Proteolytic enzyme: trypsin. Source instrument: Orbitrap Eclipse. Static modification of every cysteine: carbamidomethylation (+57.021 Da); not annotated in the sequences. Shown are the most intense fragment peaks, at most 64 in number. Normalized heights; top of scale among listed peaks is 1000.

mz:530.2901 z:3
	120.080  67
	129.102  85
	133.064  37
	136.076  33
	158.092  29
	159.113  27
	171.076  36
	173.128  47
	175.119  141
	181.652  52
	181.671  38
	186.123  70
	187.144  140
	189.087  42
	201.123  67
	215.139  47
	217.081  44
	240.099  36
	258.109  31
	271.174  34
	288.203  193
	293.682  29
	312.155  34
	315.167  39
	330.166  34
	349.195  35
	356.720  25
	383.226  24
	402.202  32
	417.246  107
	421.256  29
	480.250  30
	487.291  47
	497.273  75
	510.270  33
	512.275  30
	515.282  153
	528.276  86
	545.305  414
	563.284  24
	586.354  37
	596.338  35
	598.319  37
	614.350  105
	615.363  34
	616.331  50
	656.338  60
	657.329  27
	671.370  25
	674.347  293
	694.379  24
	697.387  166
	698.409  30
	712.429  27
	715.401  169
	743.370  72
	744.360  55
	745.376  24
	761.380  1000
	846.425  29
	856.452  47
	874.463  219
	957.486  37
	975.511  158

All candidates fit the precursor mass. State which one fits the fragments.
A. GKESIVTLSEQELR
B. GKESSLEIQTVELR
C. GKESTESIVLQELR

A, sequence GKESIVTLSEQELR. b and y ions matched: 14 for A, 6 for B and 7 for C.

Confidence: confident
Annotated peaks: y6 at 761.380; y4 at 545.305; y5 at 674.347; y7 at 874.463; y2 at 288.203; b7 at 715.401; b7-H2O at 697.387; y8 at 975.511; b5 at 515.282; y1 at 175.119; int TL-CO at 187.144; y3 at 417.246; b6 at 614.350; y4-NH3 at 528.276; b5-H2O at 497.273; y6-H2O at 743.370; b2 at 186.123; int SI at 201.123; y5-H2O at 656.338; y6-NH3 at 744.360; a5 at 487.291; int SI-CO at 173.128; int TL at 215.139; y7-H2O at 856.452; int ES at 217.081; int ES-CO at 189.087; b3 at 315.167; a6 at 586.354; int EQ-H2O at 240.099; b7-H2O^2 at 349.195; b6-H2O at 596.338; int ESI-H2O at 312.155; y2-NH3 at 271.174; int ESI at 330.166; b4 at 402.202; int EQ at 258.109; y1-NH3 at 158.092